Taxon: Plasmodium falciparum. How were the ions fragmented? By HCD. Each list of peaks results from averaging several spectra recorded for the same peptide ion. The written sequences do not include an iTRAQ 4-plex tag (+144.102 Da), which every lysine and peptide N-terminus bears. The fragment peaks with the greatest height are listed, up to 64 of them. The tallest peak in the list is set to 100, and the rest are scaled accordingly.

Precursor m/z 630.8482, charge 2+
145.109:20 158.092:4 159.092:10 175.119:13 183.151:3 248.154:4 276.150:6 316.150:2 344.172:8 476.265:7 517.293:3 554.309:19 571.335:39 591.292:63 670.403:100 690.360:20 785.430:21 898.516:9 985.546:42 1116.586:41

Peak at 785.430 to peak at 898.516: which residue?
With a residue mass of 113.084, leucine or isoleucine (L/I) matches the gap of 113.086.

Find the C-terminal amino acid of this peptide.
R, that is, arginine.

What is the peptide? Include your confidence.
1) MSIDVPLWR (confidence 99%)

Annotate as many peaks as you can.
145.11 intact tag, 158.09 y(1)-NH3+, 159.09 imm(W), 175.12 y(1)+, 248.15 a(1)+, 276.15 b(1)+, 316.15 internal-SID, 344.17 y(2)-NH3+, 476.27 b(3)+, 554.31 y(4)-NH3+, 571.34 y(4)+, 591.29 b(4)+, 670.40 y(5)+, 690.36 b(5)+, 785.43 y(6)+, 898.52 y(7)+, 985.55 y(8)+

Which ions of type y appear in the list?
y1, y4, y5, y6, y7 and y8.

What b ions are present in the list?
b1, b3, b4 and b5.

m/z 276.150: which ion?
mz=276.150; ion=b(1)+; description=the first residue (M), charge 1+